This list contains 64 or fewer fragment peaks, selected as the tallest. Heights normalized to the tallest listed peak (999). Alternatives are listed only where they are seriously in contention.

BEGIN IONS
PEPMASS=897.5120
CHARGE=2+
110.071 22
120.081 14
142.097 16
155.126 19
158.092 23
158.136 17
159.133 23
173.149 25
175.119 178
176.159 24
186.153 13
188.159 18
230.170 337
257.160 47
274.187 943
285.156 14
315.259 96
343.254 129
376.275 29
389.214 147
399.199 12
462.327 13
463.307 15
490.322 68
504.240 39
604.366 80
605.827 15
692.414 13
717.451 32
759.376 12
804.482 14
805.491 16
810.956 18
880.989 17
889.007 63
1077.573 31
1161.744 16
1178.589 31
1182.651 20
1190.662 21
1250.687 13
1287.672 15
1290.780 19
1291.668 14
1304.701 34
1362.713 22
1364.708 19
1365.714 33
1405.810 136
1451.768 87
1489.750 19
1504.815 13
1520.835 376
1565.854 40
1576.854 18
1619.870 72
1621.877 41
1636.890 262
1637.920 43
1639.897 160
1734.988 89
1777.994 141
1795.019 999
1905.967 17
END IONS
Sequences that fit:
1. [TMT6plex]-LFNLSK[TMT6plex]EDDVR (99%)
Modifications: a TMT 6/10/11-plex tag on the N-terminus and a TMT 6/10/11-plex tag on K6
Formula: C74[13C]8H134N18[15N]2O24
Monoisotopic mass: 1793.0089 Da
Precursor error: +0.3 ppm
Intensity explained: 54%
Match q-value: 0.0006
Species: Homo sapiens
Observed mass: 1793.009 Da
Residues the ladder does not order: none
Assignments: 120.081 [Imm-F], 158.092 [y1-NH3], 175.119 [y1], 230.170 [intact tag], 257.160 [y2-NH3], 274.187 [y2], 315.259 [a1], 343.254 [b1], 389.214 [y3], 462.327 [a2], 490.322 [b2], 504.240 [y4], 604.366 [b3], 717.451 [b4], 804.482 [b5], 1077.573 [y7], 1161.744 [b6], 1190.662 [y8], 1287.672 [y9-NH3], 1290.780 [b7], 1304.701 [y9], 1405.810 [b8], 1451.768 [y10], 1520.835 [b9]

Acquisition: The analysed material came from Homo sapiens. Sample conditions: material: esophageal biopsy; multiplexed: Barrett's esophagus, paired adjacent normal and non-Barrett's control biopsies. The protein sample was treated with trypsin for digestion. Instrument | Q Exactive HF-X. The peak lists were processed by MaxQuant, which moves fragments of known charge to their 1+ m/z.